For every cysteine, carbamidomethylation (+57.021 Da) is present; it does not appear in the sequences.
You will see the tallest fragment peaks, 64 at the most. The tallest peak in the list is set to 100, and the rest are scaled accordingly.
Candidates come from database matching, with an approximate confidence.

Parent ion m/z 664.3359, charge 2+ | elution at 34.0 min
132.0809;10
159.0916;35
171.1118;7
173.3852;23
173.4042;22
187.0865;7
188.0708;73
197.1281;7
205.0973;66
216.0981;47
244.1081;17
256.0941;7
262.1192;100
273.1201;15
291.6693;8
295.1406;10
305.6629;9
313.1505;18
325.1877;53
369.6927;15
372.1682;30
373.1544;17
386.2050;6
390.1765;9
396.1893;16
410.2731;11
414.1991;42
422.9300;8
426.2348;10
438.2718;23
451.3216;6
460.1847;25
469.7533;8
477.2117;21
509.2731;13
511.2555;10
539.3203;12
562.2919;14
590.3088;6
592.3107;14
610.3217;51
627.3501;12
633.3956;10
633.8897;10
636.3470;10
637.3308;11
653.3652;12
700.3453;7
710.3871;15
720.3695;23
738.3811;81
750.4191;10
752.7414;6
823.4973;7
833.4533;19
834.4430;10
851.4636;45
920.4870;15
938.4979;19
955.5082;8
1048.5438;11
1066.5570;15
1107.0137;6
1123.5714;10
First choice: TPSQPVQISQGW [0.80]; PTSQPVQISQGW [0.20]
The order of two neighbouring residues is in doubt.
Measured neutral mass: 1326.657 Da
Fragment annotation, taking the likeliest candidate:
- y1, 205.0973
- y2, 262.1192
- y3, 390.1765
- y4, 477.2117
- b4, 414.1991
- b5, 511.2555
- b6, 610.3217
- b7, 738.3811
- b8, 851.4636
- b9, 938.4979
- b10, 1066.5570
- b11, 1123.5714
- y1-18, 187.0865
- y2-18, 244.1081
- y3-18, 372.1682
- y3-17, 373.1544
- y4-17, 460.1847
- y6-18, 700.3453
- b4-18, 396.1893
- b6-18, 592.3107
- b7-18, 720.3695
- b8-18, 833.4533
- b8-17, 834.4430
- b9-18, 920.4870
- b10-18, 1048.5438
- a2, 171.1118
- a4, 386.2050
- a7, 710.3871
- PV internal, 197.1281
- SQ internal, 216.0981
- SQG internal, 273.1201
- PSQ-18 internal, 295.1406
- PSQ internal, 313.1505
- QPV internal, 325.1877
- PVQI internal, 438.2718
- PSQPV internal, 509.2731
- PSQPVQ internal, 637.3308
- PVQISQ internal, 653.3652
- immonium W, 159.0916

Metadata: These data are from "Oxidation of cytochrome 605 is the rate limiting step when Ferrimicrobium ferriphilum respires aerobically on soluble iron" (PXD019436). The origin of the sample is Ferrimicrobium acidiphilum DSM 19497. Sample details: run type: fraction series; strain: DSM 19497; material: cells; fraction: basic reverse phase fraction 08. The protease used was trypsin. Instrument: Orbitrap Fusion; fragmentation: HCD.